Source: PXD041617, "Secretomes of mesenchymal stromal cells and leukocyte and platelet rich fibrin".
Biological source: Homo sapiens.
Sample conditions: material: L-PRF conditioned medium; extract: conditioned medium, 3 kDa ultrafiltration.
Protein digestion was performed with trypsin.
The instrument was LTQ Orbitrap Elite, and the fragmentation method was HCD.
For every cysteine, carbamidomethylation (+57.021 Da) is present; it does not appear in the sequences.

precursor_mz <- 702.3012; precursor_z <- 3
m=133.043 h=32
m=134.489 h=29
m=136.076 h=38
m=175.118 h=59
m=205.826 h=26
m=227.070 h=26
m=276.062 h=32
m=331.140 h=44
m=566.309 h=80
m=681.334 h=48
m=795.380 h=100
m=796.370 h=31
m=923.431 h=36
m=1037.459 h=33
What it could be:
1. YGLCGICDENGANDFMLR, probability 90%
Calculated mass: 2103.8812 Da
Precursor error: +0.3 ppm
Intensity explained: 76%
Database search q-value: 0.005
Precursor neutral mass: 2103.882 Da
Peptide ends: one end was not made by the enzyme
Residues whose order the peaks leave open: Y1-N10, G11-A12, F15-L17
Annotation:
m=133.043 h=32 (imm. C(cam))
m=134.489 h=29 (?)
m=136.076 h=38 (imm. Y)
m=175.118 h=59 (y1)
m=205.826 h=26 (?)
m=227.070 h=26 (?)
m=276.062 h=32 (internal CD)
m=331.140 h=44 (internal GLC)
m=566.309 h=80 (y4)
m=681.334 h=48 (y5)
m=795.380 h=100 (y6)
m=796.370 h=31 (?)
m=923.431 h=36 (y8)
m=1037.459 h=33 (?)